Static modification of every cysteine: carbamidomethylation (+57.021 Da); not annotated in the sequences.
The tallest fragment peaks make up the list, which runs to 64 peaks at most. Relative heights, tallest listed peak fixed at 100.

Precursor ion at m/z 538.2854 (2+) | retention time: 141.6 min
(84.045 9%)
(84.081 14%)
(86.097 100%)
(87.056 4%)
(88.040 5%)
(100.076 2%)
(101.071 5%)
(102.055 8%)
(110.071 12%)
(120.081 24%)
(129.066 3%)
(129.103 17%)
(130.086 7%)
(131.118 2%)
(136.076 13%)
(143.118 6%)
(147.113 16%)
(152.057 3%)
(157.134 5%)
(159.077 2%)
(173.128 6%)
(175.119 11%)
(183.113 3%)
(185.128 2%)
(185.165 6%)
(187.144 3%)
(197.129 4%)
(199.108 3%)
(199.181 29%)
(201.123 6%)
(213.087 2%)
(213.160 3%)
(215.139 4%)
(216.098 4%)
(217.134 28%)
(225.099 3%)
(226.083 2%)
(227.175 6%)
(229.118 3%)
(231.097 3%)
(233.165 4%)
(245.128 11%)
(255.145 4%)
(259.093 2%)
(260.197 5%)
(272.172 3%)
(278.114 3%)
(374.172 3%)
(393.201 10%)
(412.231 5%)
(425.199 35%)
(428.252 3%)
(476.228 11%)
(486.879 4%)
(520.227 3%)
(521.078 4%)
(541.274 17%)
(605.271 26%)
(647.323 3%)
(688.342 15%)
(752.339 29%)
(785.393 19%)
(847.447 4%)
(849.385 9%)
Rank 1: LLPFEGM(+15.99)PR (0.99)
Mods: oxidation on M7; Precursor error: +2.8 ppm; Share of listed intensity explained: 66%; Bonds covered: 6 of 8; Residues the ladder does not order: G6-M7
Fragment annotation: [(175.119, "y1"), (272.172, "y2"), (476.228, "y4"), (605.271, "y5"), (752.339, "y6"), (849.385, "y7"), (425.199, "y7++"), (227.175, "b2"), (255.145, "y2-NH3"), (412.231, "y4-CH4SO"), (541.274, "y5-CH4SO"), (688.342, "y6-CH4SO"), (785.393, "y7-CH4SO"), (393.201, "y7-CH4SO++"), (199.181, "a2"), (217.134, "PF-CO internal"), (245.128, "PF internal"), (374.172, "PFE internal"), (84.045, "imm E-H2O"), (86.097, "imm L/I"), (102.055, "imm E"), (120.081, "imm F")]

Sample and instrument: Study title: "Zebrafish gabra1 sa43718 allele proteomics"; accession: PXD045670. organism=Danio rerio. Sample conditions: material: whole brain homogenate. enzyme=trypsin. Analysis was carried out on Q Exactive.